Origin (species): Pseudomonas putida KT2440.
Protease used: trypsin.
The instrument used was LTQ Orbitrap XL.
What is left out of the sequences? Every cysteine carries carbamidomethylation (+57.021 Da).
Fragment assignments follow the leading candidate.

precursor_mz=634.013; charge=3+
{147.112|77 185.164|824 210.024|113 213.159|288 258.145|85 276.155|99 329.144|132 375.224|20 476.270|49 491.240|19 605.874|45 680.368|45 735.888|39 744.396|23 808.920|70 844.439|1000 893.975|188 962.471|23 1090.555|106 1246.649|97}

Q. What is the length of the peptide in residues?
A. It has 17 residues.

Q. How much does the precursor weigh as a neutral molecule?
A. 1899.017 Da, obtained as 3 × (m/z − 1.00728).

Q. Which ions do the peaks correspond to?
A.
- 147.112: y1
- 276.155: y2
- 375.224: y3
- 476.270: y4
- 962.471: y8
- 1090.555: y9
- 1246.649: y11
- 680.368: y12^2+
- 744.396: y13^2+
- 808.920: y14^2+
- 844.439: y15^2+
- 893.975: y16^2+
- 213.159: b2
- 258.145: y2-18
- 735.888: y13-17^2+
- 185.164: a2
- 329.144: internal AEQ

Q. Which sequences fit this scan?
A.
1) IVAEQLGVKEEEVTVEK (very high)

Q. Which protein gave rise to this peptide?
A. Acyl carrier protein (acpP, Q88LL5), residues 11 to 27.

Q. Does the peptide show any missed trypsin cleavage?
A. Missed cleavage count: 1; located after K9.

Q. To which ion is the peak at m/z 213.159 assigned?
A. The identity of the m/z 213.159 peak is b2: the first 2 residues (IV), charge 1+.

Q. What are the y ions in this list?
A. y1, y2, y3, y4, y8, y9, y11, y12, y13, y14, y15 and y16.